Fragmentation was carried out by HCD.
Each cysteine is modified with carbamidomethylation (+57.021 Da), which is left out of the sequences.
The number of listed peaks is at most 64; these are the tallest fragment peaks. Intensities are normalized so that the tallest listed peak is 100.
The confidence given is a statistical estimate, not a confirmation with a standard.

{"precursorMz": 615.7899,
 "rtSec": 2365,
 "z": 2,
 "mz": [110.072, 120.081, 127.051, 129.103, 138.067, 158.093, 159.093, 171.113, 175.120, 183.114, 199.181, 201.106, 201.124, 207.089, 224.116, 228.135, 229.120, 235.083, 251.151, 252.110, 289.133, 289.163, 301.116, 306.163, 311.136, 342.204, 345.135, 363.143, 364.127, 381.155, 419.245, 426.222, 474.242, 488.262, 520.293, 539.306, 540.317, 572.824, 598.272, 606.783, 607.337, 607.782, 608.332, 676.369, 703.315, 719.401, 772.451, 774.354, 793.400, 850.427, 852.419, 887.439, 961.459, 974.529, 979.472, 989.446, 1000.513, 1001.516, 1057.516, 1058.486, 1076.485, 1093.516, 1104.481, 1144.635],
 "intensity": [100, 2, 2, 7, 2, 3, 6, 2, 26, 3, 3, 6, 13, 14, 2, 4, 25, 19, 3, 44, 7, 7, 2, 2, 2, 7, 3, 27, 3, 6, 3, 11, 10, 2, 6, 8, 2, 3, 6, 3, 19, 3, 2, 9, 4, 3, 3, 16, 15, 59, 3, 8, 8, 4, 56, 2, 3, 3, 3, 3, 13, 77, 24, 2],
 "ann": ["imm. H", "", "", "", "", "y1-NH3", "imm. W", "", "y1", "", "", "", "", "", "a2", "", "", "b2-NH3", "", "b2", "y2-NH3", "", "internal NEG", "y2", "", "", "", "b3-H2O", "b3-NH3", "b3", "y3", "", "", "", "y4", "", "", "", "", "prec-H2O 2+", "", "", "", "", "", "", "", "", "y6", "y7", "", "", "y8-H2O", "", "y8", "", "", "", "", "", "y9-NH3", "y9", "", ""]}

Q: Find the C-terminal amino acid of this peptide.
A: Arginine, written R.

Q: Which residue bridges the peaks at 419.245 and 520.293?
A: Observed 101.048, residue mass 101.048, matched to threonine (T).

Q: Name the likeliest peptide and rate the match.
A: HNEGWSTLMR
Estimated probability: 99%